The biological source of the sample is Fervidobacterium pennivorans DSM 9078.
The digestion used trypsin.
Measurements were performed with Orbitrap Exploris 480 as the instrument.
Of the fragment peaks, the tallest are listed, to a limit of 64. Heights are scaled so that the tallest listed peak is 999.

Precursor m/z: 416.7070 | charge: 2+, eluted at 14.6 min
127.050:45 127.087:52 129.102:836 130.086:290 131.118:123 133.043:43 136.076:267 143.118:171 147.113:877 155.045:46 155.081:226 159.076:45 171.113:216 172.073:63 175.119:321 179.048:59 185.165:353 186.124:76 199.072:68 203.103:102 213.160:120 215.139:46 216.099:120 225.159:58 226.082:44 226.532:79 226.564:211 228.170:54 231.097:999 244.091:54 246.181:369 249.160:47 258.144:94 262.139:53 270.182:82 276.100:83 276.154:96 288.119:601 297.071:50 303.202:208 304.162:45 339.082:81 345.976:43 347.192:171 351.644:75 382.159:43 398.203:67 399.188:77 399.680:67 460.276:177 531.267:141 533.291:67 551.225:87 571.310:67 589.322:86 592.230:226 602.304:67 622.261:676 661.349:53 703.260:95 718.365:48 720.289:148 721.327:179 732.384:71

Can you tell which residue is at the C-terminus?
That is lysine (K).

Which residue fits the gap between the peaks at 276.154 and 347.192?
The spacing comes out at 71.038. That corresponds to alanine (A), residue mass 71.037.

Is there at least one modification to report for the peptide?
No, there is none to report.

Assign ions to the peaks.
y(1) +K 147.113 | y(2) +E 276.154 | y(3) +A 347.192 | y(4) +L 460.276 | y(5) +E 589.322 | y(6) +E 718.365 | b(2) +NE 244.091 | y(1)-H2O 129.102 | y(1)-NH3 130.086 | y(2)-H2O 258.144 | y(5)-H2O 571.310 | b(2)-H2O 226.082 | a(2) 216.099

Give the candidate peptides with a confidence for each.
NEELAEK, probability 0.99

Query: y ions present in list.
y1, y2, y3, y4, y5 and y6.

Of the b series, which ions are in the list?
b2.